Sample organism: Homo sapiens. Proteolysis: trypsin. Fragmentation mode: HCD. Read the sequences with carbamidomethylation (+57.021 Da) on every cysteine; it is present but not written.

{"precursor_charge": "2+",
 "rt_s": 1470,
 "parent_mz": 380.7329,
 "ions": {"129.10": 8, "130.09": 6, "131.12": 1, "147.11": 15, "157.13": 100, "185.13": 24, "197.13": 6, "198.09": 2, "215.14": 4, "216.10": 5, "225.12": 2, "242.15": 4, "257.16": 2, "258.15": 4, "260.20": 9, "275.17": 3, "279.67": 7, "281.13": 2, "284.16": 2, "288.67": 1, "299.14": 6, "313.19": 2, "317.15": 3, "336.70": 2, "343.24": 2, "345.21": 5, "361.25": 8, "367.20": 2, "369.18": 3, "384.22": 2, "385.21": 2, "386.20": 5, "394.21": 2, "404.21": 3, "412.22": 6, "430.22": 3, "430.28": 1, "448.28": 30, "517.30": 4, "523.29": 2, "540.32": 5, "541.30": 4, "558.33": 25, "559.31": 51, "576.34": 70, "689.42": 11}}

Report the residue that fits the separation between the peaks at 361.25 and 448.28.
Subtraction gives 87.03, which matches the residue mass of serine (S) (87.03).

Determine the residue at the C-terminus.
Lysine [K].

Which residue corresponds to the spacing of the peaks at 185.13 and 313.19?
The spacing comes out at 128.06. That corresponds to glutamine (Q), residue mass 128.06.

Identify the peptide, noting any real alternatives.
ALQSTLK
Est. probability: 0.99

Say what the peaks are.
[(129.10, "y1-H2O"), (130.09, "y1-NH3"), (147.11, "y1"), (157.13, "a2"), (185.13, "b2"), (197.13, "int. TL-H2O"), (198.09, "int. QS-H2O"), (215.14, "int. TL"), (216.10, "int. QS"), (242.15, "int. LQ"), (260.20, "y2"), (279.67, "y5-H2O++"), (288.67, "y5++"), (299.14, "int. QST-H2O"), (313.19, "b3"), (317.15, "int. QST"), (336.70, "y6-NH3++"), (343.24, "y3-H2O"), (345.21, "y6++"), (361.25, "y3"), (448.28, "y4"), (558.33, "y5-H2O"), (559.31, "y5-NH3"), (576.34, "y5"), (689.42, "y6")]